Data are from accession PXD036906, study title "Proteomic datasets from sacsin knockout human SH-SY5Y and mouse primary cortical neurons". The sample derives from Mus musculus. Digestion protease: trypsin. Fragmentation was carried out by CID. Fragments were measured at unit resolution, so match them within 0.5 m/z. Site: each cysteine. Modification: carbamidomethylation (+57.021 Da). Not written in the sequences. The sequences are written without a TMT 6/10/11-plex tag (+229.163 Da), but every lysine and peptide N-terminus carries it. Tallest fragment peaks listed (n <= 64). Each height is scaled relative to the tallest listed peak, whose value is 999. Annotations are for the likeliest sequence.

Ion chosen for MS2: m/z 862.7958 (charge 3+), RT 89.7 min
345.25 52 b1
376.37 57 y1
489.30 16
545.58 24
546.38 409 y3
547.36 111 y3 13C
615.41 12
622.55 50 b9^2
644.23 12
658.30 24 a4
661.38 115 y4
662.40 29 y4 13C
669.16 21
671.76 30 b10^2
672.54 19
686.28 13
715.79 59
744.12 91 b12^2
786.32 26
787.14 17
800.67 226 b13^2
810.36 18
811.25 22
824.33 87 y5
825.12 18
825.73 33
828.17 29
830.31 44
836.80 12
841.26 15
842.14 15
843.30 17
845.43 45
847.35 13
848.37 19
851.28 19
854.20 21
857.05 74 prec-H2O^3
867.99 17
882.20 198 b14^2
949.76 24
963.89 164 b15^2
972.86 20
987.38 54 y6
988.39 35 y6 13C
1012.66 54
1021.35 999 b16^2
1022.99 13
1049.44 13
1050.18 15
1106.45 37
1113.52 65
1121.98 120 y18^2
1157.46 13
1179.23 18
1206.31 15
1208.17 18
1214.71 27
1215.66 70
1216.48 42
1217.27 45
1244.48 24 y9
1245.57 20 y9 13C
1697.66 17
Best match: DQGRPFQGQVSGLYYN[+0.9840]GLK
Estimated probability: 98%
Formula: C111[13C]8H182N28[15N]2O34 | Theoretical neutral mass: 2585.3644 Da | Precursor mass error: +0.5 ppm | Cleavages seen: 9 of 18 | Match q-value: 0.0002 | Measured neutral mass: 2585.366 Da | Residues whose order the peaks leave open: Q2-Q9, S11-G12, G17-L18